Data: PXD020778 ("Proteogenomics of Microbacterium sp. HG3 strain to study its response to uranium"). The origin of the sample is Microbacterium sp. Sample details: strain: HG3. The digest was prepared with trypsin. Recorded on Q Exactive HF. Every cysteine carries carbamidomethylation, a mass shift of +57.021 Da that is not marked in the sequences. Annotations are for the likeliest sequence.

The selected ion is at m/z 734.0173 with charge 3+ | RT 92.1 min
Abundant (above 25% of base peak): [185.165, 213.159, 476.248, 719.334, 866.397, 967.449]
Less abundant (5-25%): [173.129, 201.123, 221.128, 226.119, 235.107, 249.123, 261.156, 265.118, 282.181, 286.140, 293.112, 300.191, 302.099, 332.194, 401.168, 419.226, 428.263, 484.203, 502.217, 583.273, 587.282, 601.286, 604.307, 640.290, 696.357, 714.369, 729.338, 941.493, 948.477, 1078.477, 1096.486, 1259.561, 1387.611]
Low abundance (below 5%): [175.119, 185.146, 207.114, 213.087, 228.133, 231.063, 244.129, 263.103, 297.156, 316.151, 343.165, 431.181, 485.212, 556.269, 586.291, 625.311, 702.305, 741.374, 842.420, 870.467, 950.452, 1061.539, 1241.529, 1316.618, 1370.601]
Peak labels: internal IS-CO = 173.129, a2 = 185.165, internal IS = 201.123, internal AY-CO = 207.114, b2 = 213.159, internal TF-CO = 221.128, internal AVG = 228.133, internal DD = 231.063, internal AY = 235.107, y2-NH3 = 244.129, internal TF = 249.123, y2 = 261.156, internal FD = 263.103, internal YE-CO = 265.118, b3-H2O = 282.181, internal DAV = 286.140, internal YE = 293.112, b3 = 300.191, internal DDA = 302.099, internal SLD = 316.151, y3 = 332.194, internal DAVG = 343.165, internal DDAV = 401.168, y4 = 419.226, internal SLDD = 431.181, y5 = 476.248, y6-H2O = 586.291, y6-NH3 = 587.282, y6 = 604.307, b6-H2O = 625.311, b7-H2O = 696.357, y7-NH3 = 702.305, b7 = 714.369, y7 = 719.334, y8 = 866.397, b9 = 870.467, b10 = 941.493, y9 = 967.449, y10-H2O = 1078.477, y10 = 1096.486, y11-H2O = 1241.529, y11 = 1259.561, y13-NH3 = 1370.601, y13 = 1387.611
Assignment: VISLDDAVGAYETFDQGSANK 99%
Bonds covered: 15 of 20
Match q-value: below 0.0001
Neutral mass: 2199.030 Da
Order not shown by the fragments: V1-I2, L4-A7, N20-K21